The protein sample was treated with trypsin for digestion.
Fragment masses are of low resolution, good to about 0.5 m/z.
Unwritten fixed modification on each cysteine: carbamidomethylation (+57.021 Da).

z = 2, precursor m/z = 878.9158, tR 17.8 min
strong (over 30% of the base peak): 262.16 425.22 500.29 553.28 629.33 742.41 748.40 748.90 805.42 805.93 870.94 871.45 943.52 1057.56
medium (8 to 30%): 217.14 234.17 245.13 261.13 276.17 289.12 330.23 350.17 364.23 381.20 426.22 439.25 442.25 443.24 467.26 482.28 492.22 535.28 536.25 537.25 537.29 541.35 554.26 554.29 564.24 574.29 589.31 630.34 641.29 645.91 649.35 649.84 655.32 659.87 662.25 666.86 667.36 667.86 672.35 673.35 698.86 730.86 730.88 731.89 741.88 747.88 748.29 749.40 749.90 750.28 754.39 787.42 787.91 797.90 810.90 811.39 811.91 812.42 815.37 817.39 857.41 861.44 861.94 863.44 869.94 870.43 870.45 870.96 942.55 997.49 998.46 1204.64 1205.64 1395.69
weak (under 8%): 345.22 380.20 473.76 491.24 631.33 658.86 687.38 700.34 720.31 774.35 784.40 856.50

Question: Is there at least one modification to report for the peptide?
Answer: No modifications to list.

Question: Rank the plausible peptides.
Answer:
* FNYQFDSIIEHSEK | 90%

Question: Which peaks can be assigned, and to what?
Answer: 276.17 [y2], 500.29 [y4], 629.33 [y5], 742.41 [y6], 942.55 [y8], 1057.56 [y9], 1204.64 [y10], 666.86 [y11++], 748.40 [y12++], 805.42 [y13++], 262.16 [b2], 425.22 [b3], 553.28 [b4], 700.34 [b5], 815.37 [b6], 345.22 [y3-H2O], 482.28 [y4-H2O], 245.13 [b2-NH3], 535.28 [b4-H2O], 997.49 [b8-H2O], 234.17 [a2], 672.35 [a5], 787.42 [a6], 869.94 [precursor-H2O++], 426.22 [b3 13C], 554.26 [b4 13C], 630.34 [y5 13C]

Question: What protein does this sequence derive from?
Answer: Sphingolipid long chain base-responsive protein PIL1 (PIL1, P53252), residues 199 to 212.

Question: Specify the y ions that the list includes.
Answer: y2, y4, y5, y6, y8, y9, y10, y11, y12 and y13.

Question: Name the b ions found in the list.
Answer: b2, b3, b4, b5 and b6.

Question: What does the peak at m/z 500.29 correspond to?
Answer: m/z 500.29 is labelled y4, which refers to the last 4 residues (HSEK), charge 1+.